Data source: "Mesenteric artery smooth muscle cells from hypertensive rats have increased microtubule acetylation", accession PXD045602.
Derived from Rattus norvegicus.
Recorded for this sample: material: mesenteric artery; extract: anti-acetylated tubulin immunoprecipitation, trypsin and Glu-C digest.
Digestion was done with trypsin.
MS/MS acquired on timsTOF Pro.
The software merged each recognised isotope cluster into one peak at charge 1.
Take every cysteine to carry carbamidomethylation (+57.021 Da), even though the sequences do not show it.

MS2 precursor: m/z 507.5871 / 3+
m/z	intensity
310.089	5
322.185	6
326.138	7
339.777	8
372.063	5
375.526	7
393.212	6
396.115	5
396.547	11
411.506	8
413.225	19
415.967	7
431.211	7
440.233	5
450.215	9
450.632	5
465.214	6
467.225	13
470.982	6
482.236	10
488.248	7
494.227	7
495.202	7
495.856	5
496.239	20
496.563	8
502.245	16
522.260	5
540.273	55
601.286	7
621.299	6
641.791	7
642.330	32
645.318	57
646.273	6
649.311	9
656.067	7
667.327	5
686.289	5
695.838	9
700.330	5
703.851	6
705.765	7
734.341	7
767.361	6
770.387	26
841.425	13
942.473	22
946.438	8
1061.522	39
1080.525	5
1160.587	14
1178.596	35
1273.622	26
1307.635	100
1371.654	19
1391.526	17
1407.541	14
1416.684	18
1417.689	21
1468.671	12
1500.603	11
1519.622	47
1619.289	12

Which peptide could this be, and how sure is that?
NVEVHTAQTQTHR [0.99]

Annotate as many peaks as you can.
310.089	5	?
322.185	6	?
326.138	7	b3-NH3
339.777	8	?
372.063	5	?
375.526	7	?
393.212	6	?
396.115	5	?
396.547	11	?
411.506	8	?
413.225	19	y3
415.967	7	?
431.211	7	b8-H2O++
440.233	5	?
450.215	9	?
450.632	5	?
465.214	6	?
467.225	13	int. EVHT
470.982	6	?
482.236	10	?
488.248	7	?
494.227	7	?
495.202	7	?
495.856	5	?
496.239	20	?
496.563	8	?
502.245	16	?
522.260	5	?
540.273	55	y9++
601.286	7	?
621.299	6	?
641.791	7	?
642.330	32	y5
645.318	57	y11-H2O++
646.273	6	?
649.311	9	?
656.067	7	?
667.327	5	?
686.289	5	?
695.838	9	?
700.330	5	?
703.851	6	y12++
705.765	7	?
734.341	7	b7-NH3
767.361	6	?
770.387	26	y6
841.425	13	y7
942.473	22	y8
946.438	8	?
1061.522	39	y9-H2O
1080.525	5	?
1160.587	14	y10-H2O
1178.596	35	y10
1273.622	26	?
1307.635	100	y11
1371.654	19	?
1391.526	17	?
1407.541	14	?
1416.684	18	?
1417.689	21	?
1468.671	12	?
1500.603	11	?
1519.622	47	?
1619.289	12	?

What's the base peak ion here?
The identity of the m/z 1307.635 peak is y11: the last 11 residues (EVHTAQTQTHR), charge 1+.

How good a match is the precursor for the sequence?
Compared with the calculated m/z (507.5903), the error amounts to -6.4 ppm.

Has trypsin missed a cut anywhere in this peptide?
Missed sites: 0.